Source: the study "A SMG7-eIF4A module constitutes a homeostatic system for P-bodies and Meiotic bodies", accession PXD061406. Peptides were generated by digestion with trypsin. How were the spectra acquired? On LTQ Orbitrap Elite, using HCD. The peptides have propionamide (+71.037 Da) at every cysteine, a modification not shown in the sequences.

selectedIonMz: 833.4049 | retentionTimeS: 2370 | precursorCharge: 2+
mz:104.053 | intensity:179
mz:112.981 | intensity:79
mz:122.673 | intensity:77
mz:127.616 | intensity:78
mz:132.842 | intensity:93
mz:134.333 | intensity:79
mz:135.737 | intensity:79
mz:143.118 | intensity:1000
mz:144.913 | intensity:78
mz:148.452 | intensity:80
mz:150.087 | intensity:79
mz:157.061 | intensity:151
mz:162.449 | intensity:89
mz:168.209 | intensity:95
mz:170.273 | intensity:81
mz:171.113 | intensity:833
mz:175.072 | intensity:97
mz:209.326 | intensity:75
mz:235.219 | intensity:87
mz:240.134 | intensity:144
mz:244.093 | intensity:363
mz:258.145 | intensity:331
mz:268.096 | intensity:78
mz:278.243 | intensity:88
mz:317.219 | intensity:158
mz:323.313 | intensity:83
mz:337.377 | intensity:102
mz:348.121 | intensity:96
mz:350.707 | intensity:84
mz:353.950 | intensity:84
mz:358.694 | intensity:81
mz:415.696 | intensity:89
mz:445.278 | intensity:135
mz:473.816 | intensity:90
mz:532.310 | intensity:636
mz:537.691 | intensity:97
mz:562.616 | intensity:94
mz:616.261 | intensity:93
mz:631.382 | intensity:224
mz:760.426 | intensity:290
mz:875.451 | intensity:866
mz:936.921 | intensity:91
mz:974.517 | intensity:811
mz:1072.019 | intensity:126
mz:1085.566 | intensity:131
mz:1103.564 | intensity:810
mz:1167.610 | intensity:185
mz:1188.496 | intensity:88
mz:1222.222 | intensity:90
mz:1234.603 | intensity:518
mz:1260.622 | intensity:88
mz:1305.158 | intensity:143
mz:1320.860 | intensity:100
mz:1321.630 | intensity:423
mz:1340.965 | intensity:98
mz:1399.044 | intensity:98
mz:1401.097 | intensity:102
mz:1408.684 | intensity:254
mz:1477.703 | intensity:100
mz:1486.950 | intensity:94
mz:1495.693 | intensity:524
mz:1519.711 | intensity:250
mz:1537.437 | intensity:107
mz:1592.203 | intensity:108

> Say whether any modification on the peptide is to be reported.
No modification to report.

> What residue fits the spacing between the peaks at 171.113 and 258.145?
The step is 87.032; serine (S) has residue mass 87.032 and matches it.

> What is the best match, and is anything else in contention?
AVSSSMEVDEVSQGLK - 0.99

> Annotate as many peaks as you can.
ion	m/z
Imm-M	104.053
a2	143.118
int SS-H2O	157.061
b2	171.113
int SS	175.072
b3-H2O	240.134
b3	258.145
y3	317.219
int SME	348.121
y4	445.278
y5	532.310
y6	631.382
y7	760.426
y8	875.451
y9	974.517
y10-H2O	1085.566
y10	1103.564
y11	1234.603
y12	1321.630
y13	1408.684
y14-H2O	1477.703
y14	1495.693
b15	1519.711

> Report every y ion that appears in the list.
y3, y4, y5, y6, y7, y8, y9, y10, y11, y12, y13 and y14.

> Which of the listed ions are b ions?
b2, b3 and b15.

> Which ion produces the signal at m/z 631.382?
At m/z 631.382: y6, corresponding to the last 6 residues (VSQGLK), charge 1+.